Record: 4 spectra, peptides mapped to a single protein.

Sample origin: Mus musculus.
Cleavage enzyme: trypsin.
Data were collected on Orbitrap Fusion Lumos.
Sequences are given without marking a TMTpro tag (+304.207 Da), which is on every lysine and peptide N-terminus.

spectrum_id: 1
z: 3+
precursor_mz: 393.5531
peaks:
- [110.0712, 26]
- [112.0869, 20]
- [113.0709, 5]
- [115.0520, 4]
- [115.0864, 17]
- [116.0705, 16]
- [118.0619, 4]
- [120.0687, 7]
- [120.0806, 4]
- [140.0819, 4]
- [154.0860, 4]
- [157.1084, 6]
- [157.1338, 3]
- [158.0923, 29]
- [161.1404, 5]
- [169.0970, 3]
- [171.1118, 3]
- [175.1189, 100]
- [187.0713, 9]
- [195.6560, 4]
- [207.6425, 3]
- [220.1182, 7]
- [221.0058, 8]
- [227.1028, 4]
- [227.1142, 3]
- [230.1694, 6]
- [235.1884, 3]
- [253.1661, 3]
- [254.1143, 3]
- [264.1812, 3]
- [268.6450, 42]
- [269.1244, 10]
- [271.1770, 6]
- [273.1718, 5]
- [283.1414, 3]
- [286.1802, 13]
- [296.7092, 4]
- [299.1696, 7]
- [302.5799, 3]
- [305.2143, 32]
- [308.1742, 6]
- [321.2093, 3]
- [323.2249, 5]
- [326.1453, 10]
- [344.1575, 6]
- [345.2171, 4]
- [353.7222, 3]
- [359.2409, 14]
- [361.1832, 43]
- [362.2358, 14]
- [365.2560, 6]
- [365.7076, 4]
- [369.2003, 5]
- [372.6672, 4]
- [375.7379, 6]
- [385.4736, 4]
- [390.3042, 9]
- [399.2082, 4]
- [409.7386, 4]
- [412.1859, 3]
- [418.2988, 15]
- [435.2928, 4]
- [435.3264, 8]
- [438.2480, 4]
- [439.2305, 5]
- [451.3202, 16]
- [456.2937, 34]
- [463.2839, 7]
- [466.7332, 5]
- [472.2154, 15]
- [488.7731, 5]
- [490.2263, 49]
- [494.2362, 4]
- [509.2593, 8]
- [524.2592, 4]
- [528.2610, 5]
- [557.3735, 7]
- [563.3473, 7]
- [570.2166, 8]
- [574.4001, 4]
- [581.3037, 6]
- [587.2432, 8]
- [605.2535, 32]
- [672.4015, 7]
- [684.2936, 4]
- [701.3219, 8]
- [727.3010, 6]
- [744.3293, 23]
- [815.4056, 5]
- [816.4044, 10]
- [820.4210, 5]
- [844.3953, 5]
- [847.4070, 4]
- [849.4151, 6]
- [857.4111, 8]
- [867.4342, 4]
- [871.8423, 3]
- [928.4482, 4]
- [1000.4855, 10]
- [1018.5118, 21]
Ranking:
1) LRDEGER - 99%
Peak assignments: [(175.1189, "y1"), (361.1832, "y3"), (490.2263, "y4"), (605.2535, "y5"), (418.2988, "b1"), (574.4001, "b2"), (345.2171, "b3^2"), (409.7386, "b4^2"), (438.2480, "b5^2"), (157.1084, "y1-H2O"), (158.0923, "y1-NH3"), (344.1575, "y3-NH3"), (472.2154, "y4-H2O"), (587.2432, "y5-H2O"), (744.3293, "y6-NH3"), (372.6672, "y6-NH3^2"), (557.3735, "b2-NH3"), (672.4015, "b3-NH3"), (390.3042, "a1"), (112.0869, "immonium R-NH3"), (305.2143, "tag ion")]

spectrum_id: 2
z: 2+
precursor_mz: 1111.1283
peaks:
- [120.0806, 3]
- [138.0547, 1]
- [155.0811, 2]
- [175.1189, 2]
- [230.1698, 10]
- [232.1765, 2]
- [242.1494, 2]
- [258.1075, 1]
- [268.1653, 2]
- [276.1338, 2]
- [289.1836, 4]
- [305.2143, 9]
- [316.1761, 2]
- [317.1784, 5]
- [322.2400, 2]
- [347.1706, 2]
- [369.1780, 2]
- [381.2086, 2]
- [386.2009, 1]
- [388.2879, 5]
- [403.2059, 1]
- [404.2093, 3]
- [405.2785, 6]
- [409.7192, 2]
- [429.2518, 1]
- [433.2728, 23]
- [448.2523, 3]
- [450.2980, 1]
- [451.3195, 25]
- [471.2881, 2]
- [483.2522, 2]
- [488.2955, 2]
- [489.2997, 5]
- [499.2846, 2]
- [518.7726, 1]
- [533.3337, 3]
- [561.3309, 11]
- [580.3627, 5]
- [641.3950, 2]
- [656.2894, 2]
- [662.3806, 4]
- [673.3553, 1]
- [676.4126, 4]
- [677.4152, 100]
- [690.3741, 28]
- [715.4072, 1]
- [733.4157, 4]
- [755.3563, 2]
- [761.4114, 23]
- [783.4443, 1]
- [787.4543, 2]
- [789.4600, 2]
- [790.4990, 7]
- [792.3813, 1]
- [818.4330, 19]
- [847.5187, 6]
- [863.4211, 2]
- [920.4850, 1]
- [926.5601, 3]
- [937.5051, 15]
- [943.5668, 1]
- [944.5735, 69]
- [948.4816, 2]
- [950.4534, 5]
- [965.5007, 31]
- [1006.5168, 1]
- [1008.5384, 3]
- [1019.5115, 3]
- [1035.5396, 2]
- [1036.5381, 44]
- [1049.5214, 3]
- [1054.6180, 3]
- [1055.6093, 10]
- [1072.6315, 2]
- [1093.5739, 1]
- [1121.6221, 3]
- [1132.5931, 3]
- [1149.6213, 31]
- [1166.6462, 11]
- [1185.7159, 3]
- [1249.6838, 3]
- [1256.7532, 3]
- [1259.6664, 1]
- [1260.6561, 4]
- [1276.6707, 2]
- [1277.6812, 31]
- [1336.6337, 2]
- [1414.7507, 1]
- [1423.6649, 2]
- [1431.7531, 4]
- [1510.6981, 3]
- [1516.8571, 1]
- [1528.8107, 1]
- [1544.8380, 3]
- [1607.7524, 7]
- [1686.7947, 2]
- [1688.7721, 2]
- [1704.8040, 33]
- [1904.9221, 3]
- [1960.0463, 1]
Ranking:
1) QQEAGFALQPGLPEK - 99%
Peak assignments: [(451.3195, "y1"), (580.3627, "y2"), (677.4152, "y3"), (790.4990, "y4"), (847.5187, "y5"), (944.5735, "y6"), (1072.6315, "y7"), (1185.7159, "y8"), (1256.7532, "y9"), (433.2728, "b1"), (561.3309, "b2"), (690.3741, "b3"), (761.4114, "b4"), (818.4330, "b5"), (965.5007, "b6"), (1036.5381, "b7"), (1149.6213, "b8"), (1277.6812, "b9"), (1431.7531, "b11"), (1544.8380, "b12"), (926.5601, "y6-H2O"), (1054.6180, "y7-H2O"), (1055.6093, "y7-NH3"), (948.4816, "b6-NH3"), (1019.5115, "b7-NH3"), (1132.5931, "b8-NH3"), (1259.6664, "b9-H2O"), (1260.6561, "b9-NH3"), (405.2785, "a1"), (533.3337, "a2"), (662.3806, "a3"), (733.4157, "a4"), (937.5051, "a6"), (1008.5384, "a7"), (1121.6221, "a8"), (1249.6838, "a9"), (155.0811, "int. PG"), (242.1494, "int. LQ"), (258.1075, "int. QE"), (268.1653, "int. PGL"), (276.1338, "int. AGF"), (347.1706, "int. AGFA"), (120.0806, "immonium F"), (305.2143, "tag ion")]

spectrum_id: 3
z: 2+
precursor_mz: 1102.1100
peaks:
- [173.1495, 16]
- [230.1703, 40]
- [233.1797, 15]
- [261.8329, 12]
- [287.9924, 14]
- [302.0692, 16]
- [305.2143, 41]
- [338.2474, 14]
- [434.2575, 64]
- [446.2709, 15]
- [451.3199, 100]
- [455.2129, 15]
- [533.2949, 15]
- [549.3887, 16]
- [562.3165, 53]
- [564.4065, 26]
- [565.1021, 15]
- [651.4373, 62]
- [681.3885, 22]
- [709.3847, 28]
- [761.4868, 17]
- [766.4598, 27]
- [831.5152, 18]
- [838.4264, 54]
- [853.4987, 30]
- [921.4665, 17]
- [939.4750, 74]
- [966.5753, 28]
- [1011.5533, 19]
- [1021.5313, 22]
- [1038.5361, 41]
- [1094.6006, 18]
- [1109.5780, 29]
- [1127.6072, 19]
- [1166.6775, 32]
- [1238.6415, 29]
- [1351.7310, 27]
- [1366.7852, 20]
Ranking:
1) EQFETVAQLSDSLK - 99%
Peak assignments: [(451.3199, "y1"), (564.4065, "y2"), (651.4373, "y3"), (766.4598, "y4"), (853.4987, "y5"), (966.5753, "y6"), (434.2575, "b1"), (562.3165, "b2"), (709.3847, "b3"), (838.4264, "b4"), (939.4750, "b5"), (1038.5361, "b6"), (1109.5780, "b7"), (921.4665, "b5-H2O"), (681.3885, "a3"), (305.2143, "tag ion")]

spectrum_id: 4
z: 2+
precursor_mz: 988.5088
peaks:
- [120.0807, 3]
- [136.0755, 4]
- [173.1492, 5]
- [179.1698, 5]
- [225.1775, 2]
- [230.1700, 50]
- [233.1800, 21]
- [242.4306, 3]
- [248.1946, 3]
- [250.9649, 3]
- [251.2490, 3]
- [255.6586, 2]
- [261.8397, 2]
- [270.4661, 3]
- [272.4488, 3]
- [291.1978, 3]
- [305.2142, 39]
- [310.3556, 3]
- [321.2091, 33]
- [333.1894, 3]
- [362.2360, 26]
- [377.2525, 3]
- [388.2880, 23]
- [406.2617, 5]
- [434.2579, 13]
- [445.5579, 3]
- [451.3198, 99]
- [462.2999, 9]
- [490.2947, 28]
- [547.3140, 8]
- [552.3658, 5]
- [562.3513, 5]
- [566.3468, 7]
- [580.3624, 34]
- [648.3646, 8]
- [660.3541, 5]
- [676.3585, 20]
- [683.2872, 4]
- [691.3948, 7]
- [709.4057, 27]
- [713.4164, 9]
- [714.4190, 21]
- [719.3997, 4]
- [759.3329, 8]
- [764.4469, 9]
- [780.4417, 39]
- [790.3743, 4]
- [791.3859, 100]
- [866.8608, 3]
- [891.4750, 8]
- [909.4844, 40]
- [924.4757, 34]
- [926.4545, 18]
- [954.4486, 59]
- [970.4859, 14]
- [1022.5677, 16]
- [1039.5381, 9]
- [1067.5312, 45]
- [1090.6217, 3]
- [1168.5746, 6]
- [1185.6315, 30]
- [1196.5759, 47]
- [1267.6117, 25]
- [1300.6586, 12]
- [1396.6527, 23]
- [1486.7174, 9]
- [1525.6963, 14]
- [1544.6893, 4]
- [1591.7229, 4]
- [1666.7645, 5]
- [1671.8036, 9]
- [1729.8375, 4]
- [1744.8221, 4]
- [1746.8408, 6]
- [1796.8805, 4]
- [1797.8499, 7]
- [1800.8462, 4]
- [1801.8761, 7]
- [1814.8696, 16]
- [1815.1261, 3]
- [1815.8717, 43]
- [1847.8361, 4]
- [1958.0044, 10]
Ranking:
1) GQGEDYIEAEEK - 99%
Peak assignments: [(451.3198, "y1"), (580.3624, "y2"), (709.4057, "y3"), (780.4417, "y4"), (909.4844, "y5"), (1022.5677, "y6"), (1185.6315, "y7"), (1300.6586, "y8"), (1486.7174, "y10"), (362.2360, "b1"), (490.2947, "b2"), (547.3140, "b3"), (676.3585, "b4"), (791.3859, "b5"), (954.4486, "b6"), (1067.5312, "b7"), (1196.5759, "b8"), (1267.6117, "b9"), (1396.6527, "b10"), (1525.6963, "b11"), (562.3513, "y2-H2O"), (691.3948, "y3-H2O"), (891.4750, "y5-H2O"), (462.2999, "a2"), (648.3646, "a4"), (926.4545, "a6"), (1039.5381, "a7"), (1168.5746, "a8"), (136.0755, "immonium Y"), (305.2142, "tag ion")]

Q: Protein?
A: Nesprin-2 (Syne2, Q6ZWQ0).